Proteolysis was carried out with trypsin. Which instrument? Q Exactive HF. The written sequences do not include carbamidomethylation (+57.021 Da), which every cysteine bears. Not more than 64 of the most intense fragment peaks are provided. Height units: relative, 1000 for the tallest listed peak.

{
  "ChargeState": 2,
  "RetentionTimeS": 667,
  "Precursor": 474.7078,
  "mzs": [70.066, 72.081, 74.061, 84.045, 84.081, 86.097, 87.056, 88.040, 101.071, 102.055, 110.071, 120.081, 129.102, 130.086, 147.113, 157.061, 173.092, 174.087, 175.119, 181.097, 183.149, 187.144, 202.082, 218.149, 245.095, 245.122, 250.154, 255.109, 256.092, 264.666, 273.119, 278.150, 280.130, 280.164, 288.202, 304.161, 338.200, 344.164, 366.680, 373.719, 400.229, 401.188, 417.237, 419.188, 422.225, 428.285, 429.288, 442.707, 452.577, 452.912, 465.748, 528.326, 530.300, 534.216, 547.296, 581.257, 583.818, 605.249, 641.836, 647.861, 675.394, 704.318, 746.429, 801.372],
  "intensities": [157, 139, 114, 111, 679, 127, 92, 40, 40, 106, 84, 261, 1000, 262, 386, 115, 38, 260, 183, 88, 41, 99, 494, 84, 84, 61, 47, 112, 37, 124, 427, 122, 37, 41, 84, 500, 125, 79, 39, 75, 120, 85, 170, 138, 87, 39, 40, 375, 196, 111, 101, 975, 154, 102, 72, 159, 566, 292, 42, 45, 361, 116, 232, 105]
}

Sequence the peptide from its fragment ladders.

The precursor ion (m/z 474.7078, charge 2+) has a neutral mass of 947.401 Da.

From the C-terminus, the y series, with water plus one proton (19.018) as its origin:
y1 175.119: +156.101 = R
y2 304.161: +129.042 = E
y3 419.188: +115.027 = D
y4 534.216: +115.028 = D
y5 605.249: +71.033 = A
y6 704.318: +99.069 = V
y7 801.372: +97.054 = P
Remaining mass between the last y ion and MH+: 147.04 = M(+15.99)

Here is the b series, read from the N-terminus and starting from a proton (1.007):
b2 245.095: +244.088 = possibly D + E, or M(+15.99) + P
b3 344.164: +99.069 = V

Match: M(ox)PVADDER, calculated mass 947.402 Da.

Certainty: confident
Peak annotations: 175.119 y1 | 304.161 y2 | 419.188 y3 | 534.216 y4 | 605.249 y5 | 704.318 y6 | 801.372 y7 | 401.188 y7^2 | 245.095 b2 | 344.164 b3 | 181.097 b2-CH4SO | 280.164 b3-CH4SO | 581.257 b6-CH4SO | 442.707 parent-CH4SO^2 | 70.066 immonium P | 72.081 immonium V | 84.045 immonium E-H2O | 88.040 immonium D | 102.055 immonium E